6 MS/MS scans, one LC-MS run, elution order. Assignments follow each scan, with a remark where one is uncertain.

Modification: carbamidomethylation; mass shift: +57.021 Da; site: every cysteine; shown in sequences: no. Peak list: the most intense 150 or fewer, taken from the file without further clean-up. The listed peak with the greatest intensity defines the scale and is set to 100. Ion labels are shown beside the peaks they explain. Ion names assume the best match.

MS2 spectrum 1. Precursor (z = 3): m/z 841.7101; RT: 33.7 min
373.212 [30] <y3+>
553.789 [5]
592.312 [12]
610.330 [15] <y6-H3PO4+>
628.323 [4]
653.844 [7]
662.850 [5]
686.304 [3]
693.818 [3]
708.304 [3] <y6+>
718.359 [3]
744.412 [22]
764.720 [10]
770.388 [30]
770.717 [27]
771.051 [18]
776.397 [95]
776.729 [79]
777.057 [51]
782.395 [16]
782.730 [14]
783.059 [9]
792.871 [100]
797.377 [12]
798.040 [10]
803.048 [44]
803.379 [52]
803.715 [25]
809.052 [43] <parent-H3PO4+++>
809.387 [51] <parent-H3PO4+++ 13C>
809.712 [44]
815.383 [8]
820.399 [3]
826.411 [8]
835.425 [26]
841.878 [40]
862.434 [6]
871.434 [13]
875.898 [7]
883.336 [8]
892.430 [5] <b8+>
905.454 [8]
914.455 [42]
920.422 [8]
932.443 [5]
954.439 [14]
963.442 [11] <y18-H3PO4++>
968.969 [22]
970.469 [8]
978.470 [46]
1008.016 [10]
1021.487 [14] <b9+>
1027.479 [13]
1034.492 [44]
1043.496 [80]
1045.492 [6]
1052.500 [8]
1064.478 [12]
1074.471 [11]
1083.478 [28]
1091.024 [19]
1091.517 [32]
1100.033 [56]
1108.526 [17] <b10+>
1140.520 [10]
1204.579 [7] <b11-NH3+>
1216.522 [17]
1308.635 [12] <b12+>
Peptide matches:
- KLEESASFESLSPS[Phospho]SRPAS[Phospho]PTR (0.45)
- KLEESASFESLSPSS[Phospho]RPAS[Phospho]PTR (0.35)
- KLEESASFESLS[Phospho]PSSRPAS[Phospho]PTR (0.10)
Same sequence; the site is what is uncertain.

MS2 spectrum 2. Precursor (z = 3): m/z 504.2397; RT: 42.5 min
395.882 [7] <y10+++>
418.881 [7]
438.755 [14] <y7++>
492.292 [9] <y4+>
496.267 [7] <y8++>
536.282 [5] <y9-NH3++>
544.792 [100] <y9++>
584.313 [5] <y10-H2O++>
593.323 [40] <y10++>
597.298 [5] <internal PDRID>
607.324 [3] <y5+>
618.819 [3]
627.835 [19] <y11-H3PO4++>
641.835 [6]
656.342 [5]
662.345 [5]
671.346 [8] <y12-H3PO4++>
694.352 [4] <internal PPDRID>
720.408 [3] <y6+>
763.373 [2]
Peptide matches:
- ASS[Phospho]PPDRIDIFGR (0.98)

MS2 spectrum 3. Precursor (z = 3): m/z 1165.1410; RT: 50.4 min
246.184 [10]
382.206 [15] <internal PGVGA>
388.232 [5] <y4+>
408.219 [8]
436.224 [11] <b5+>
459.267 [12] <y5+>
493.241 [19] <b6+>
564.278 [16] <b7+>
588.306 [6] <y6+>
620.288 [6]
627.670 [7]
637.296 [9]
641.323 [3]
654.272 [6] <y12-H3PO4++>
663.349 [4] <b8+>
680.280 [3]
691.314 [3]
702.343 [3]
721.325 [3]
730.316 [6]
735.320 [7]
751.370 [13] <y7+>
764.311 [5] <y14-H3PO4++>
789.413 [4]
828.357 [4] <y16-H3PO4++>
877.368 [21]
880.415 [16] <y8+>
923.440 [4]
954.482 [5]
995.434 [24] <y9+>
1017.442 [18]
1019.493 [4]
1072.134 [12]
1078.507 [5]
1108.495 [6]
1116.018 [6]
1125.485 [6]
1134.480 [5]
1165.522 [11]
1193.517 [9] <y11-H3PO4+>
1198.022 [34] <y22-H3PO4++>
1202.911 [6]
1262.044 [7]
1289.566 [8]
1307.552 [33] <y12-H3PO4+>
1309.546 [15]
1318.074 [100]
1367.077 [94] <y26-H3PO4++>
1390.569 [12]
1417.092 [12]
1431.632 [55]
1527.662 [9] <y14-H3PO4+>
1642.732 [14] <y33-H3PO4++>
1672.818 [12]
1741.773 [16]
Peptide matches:
- [Gln->pyro-Glu]-QAPGVGAVGGGS[Phospho]PEREEVGAGYNS[Phospho]EDEYEAAAAR (0.90)

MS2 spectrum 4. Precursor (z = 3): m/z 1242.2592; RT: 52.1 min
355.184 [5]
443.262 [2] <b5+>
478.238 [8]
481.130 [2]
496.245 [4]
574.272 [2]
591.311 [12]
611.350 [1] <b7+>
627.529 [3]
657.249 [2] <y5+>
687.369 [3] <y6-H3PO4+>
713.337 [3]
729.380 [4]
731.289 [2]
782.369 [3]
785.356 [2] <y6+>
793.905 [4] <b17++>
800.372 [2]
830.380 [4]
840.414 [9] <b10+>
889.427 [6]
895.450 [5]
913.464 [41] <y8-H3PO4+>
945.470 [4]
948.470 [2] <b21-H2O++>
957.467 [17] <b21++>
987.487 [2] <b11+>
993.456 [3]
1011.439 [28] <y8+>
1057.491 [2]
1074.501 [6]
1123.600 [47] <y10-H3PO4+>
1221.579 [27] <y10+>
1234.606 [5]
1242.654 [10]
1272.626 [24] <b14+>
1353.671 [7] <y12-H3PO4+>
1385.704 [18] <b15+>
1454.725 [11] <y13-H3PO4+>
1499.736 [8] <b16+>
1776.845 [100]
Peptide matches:
- VGGTKPAGGDFGEVLNSAANASATTTEPLPEKTQES[Phospho]L (0.65)
- VGGTKPAGGDFGEVLNSAANASATTTEPLPEKT[Phospho]QESL (0.25)
Same sequence; the site is what is uncertain.

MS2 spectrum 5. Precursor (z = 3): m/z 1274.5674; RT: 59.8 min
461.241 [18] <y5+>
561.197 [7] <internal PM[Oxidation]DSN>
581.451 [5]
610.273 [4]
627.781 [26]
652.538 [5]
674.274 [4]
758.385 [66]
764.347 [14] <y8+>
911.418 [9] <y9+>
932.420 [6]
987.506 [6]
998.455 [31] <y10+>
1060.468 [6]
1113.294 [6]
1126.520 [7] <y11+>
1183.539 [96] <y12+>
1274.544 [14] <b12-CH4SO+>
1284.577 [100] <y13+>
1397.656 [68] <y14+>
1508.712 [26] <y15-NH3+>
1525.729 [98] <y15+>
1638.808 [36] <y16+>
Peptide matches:
- STST[Phospho]PNVHM[Oxidation]VSTTAPM[Oxidation]DSNLIQLTGQSFSTDAAGSR (0.25)
- S[Phospho]TSTPNVHM[Oxidation]VSTTAPM[Oxidation]DSNLIQLTGQSFSTDAAGSR (0.15)
- STS[Phospho]TPNVHM[Oxidation]VSTTAPM[Oxidation]DSNLIQLTGQSFSTDAAGSR (0.10)
- STSTPNVHM[Oxidation]VS[Phospho]TTAPM[Oxidation]DSNLIQLTGQSFSTDAAGSR (0.10)
Same sequence; the site is what is uncertain.

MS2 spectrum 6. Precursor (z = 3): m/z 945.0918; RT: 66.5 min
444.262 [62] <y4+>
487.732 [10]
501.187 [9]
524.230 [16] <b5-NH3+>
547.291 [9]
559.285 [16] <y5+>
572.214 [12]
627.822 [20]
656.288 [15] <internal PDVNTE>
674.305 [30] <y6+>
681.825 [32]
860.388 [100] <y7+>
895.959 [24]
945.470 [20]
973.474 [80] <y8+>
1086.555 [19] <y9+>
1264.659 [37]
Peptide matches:
- QTVPDVNTEPS[Phospho]QNEQIIWDDPTAR (0.50)
- QTVPDVNT[Phospho]EPSQNEQIIWDDPTAR (0.30)
- QT[Phospho]VPDVNTEPSQNEQIIWDDPTAR (0.10)
Same sequence; the site is what is uncertain.

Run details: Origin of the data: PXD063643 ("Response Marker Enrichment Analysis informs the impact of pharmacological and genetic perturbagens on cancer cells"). Organism: Homo sapiens. This study builds and validates an enrichment method, Response Marker Enrichment Analysis, for inferring the effects of drugs on cancer cells from proteomics data. In this phosphoproteomics set, three acute myeloid leukaemia cell lines (P31/FUJ, MV4-11, HL-60) were treated with cytarabine for 2, 6 or 24 hours or left as controls, in triplicate, to build compound activity marker signatures. Recorded for this sample: strain: P31/FUJ; material: acute myeloid leukaemia cell line cells; health: acute myeloid leukaemia; treatment: cytarabine; dose: 2 µM; time: 2 h; extract: phosphopeptide enrichment (TiO2). Protein cleavage by trypsin. What were the spectra measured on? Q Exactive.